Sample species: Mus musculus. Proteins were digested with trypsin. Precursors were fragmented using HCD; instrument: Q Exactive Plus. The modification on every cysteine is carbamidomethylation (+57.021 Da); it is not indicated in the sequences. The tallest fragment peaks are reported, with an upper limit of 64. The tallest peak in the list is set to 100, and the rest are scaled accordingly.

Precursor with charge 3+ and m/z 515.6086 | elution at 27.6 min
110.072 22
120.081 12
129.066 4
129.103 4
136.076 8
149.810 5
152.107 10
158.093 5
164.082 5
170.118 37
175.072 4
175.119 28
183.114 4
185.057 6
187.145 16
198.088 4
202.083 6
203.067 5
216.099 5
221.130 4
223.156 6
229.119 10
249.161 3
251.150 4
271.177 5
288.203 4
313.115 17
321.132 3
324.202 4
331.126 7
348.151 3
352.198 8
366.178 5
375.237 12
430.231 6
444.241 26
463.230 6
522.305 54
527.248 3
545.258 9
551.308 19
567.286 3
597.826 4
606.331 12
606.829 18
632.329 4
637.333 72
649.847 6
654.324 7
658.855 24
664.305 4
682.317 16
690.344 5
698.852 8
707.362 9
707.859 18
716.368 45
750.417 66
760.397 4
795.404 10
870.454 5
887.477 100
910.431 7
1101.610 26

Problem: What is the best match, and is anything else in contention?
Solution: LDSQK(hib)HIDFSLR
Estimated confidence: strong

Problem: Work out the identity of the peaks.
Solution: 110.07 is Imm-H; 120.08 is Imm-F; 158.09 is y1-NH3; 175.07 is internal DS-CO; 175.12 is y1; 185.06 is internal DS-H2O; 198.09 is internal SQ-H2O; 203.07 is internal DS; 216.10 is internal SQ; 223.16 is internal HI-CO; 229.12 is b2; 251.15 is internal HI; 271.18 is y2-NH3; 288.20 is y2; 313.12 is internal DSQ-H2O; 324.20 is internal K(hib)H-CO; 331.13 is internal DSQ; 352.20 is internal K(hib)H; 366.18 is internal HID; 375.24 is y3; 430.23 is internal SQK(hib); 444.24 is y7^2+; 522.31 is y4; 545.26 is internal DSQK(hib); 551.31 is y8^2+; 567.29 is internal SQK(hib)H; 606.33 is y9-H2O^2+; 606.83 is y9-NH3^2+; 637.33 is y5; 649.85 is y10-H2O^2+; 658.86 is y10^2+; 707.36 is y11-H2O^2+; 707.86 is y11-NH3^2+; 716.37 is y11^2+; 750.42 is y6; 795.40 is b6; 870.45 is y7-NH3; 887.48 is y7; 1101.61 is y8

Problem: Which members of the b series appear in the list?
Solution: b2 and b6.